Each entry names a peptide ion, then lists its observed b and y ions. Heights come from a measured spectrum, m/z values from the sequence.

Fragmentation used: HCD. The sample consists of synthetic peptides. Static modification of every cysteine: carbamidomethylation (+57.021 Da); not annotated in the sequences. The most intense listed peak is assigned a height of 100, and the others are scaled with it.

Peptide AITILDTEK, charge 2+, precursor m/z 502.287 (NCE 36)
147.113/27.6 "y1"
185.128/60.4 "b2"
276.155/18.9 "y2"
286.176/16.7 "b3"
303.161/1.4 "y5 2+"
359.703/0.6 "y6 2+"
377.203/62.0 "y3"
492.230/50.9 "y4"
605.314/100.0 "y5"
718.398/27.6 "y6"
819.446/80.1 "y7"
932.530/1.3 "y8"

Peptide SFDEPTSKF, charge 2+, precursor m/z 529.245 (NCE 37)
166.086/24.0 "y1"
235.108/65.4 "b2"
290.160/7.1 "y5 2+"
294.181/35.3 "y2"
350.135/46.3 "b3"
381.213/34.3 "y3"
479.177/2.9 "b4"
482.261/17.6 "y4"
579.314/100.0 "y5"
708.356/10.1 "y6"
823.383/44.0 "y7"
970.452/2.2 "y8"

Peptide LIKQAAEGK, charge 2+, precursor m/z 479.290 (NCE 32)
147.113/100.0 "y1"
204.134/98.9 "y2"
227.175/6.7 "b2"
333.177/16.3 "y3"
366.206/26.7 "y7 2+"
404.214/24.6 "y4"
475.251/65.5 "y5"
603.310/63.2 "y6"
731.405/22.5 "y7"

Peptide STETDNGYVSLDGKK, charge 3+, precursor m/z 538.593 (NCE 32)
147.113/10.9 "y1"
166.618/0.5 "y3 2+"
189.087/44.1 "b2"
224.132/0.4 "y4 2+"
275.208/3.7 "y2"
280.674/2.5 "y5 2+"
318.130/2.3 "b3"
324.190/8.6 "y6 2+"
332.229/26.3 "y3"
373.724/7.5 "y7 2+"
419.177/1.6 "b4"
447.256/25.4 "y4"
455.256/2.0 "y8 2+"
483.766/6.6 "y9 2+"
540.788/14.1 "y10 2+"
560.340/17.7 "y5"
598.301/13.2 "y11 2+"
647.372/100.0 "y6"
648.825/29.3 "y12 2+"
705.269/6.2 "b7"
713.346/24.6 "y13 2+"
746.441/58.6 "y7"
763.870/2.3 "y14 2+"
868.332/1.7 "b8"
909.504/10.9 "y8"
966.525/15.1 "y9"
1080.568/7.0 "y10"
1195.595/5.5 "y11"
1296.643/1.0 "y12"

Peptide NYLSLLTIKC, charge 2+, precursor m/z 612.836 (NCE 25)
179.048/20.6 "y1"
278.114/66.0 "b2"
307.143/32.7 "y2"
391.198/45.9 "b3"
521.275/29.1 "y4"
634.359/26.2 "y5"
747.443/21.1 "y6"
834.475/100.0 "y7"
947.559/85.8 "y8"

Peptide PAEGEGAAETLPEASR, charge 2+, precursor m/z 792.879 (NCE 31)
169.097/100.0 "b2"
175.119/14.1 "y1"
262.151/6.0 "y2"
298.140/51.9 "b3"
333.188/13.8 "y3"
355.161/20.5 "b4"
462.231/4.7 "y4"
484.204/33.9 "b5"
559.283/99.3 "y5"
612.262/19.6 "b7"
672.367/21.1 "y6"
683.299/12.6 "b8"
708.834/5.8 "y14 2+"
773.415/40.8 "y7"
812.342/9.6 "b9"
902.458/39.7 "y8"
913.390/5.7 "b10"
973.495/61.6 "y9"
1026.474/7.0 "b11"
1044.532/50.6 "y10"
1101.553/55.8 "y11"
1230.596/13.5 "y12"
1287.618/32.4 "y13"
1416.660/30.9 "y14"
1487.697/17.8 "y15"

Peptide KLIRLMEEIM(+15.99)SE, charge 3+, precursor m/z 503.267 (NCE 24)
148.060/51.3 "y1"
235.092/60.4 "y2"
242.186/4.6 "b2"
355.270/1.0 "b3"
382.128/5.1 "y3"
442.773/1.3 "b7 2+"
507.294/17.0 "b8 2+"
563.836/52.3 "b9 2+"
637.354/100.0 "b10 2+"
680.870/28.8 "b11 2+"
755.496/1.7 "b6"
1013.581/4.2 "b8"
1126.665/1.5 "b9"

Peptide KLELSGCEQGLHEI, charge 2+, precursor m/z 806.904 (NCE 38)
132.102/4.2 "y1"
242.186/20.5 "b2"
261.145/3.7 "y2"
371.229/23.8 "b3"
398.203/100.0 "y3"
484.313/11.1 "b4"
511.287/7.0 "y4"
551.763/3.2 "b10 2+"
568.309/17.8 "y5"
571.345/4.4 "b5"
628.366/3.8 "b6"
676.835/2.9 "b12 2+"
696.367/4.9 "y6"
788.397/7.5 "b7"
825.410/3.1 "y7"
917.440/7.5 "b8"
985.441/3.6 "y8"
1042.462/10.0 "y9"
1045.498/2.5 "b9"
1102.520/13.6 "b10"
1129.494/14.1 "y10"
1215.604/10.5 "b11"
1242.578/3.5 "y11"
1371.621/4.2 "y12"

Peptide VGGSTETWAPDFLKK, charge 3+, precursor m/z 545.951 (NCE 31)
147.113/14.8 "y1"
157.097/21.3 "b2"
214.119/4.4 "b3"
275.208/12.3 "y2"
301.151/2.0 "b4"
374.224/36.1 "y6 2+"
388.292/5.8 "y3"
402.198/1.7 "b5"
409.742/8.2 "y7 2+"
502.782/2.3 "y8 2+"
531.241/4.0 "b6"
535.360/12.1 "y4"
553.306/6.6 "y9 2+"
617.827/3.3 "y10 2+"
632.289/8.3 "b7"
650.387/6.7 "y5"
668.351/10.1 "y11 2+"
711.867/7.8 "y12 2+"
740.378/28.3 "y13 2+"
747.440/100.0 "y6"
768.888/91.8 "y14 2+"
818.477/47.9 "y7"
1004.556/24.5 "y8"
1105.604/18.3 "y9"
1234.647/5.2 "y10"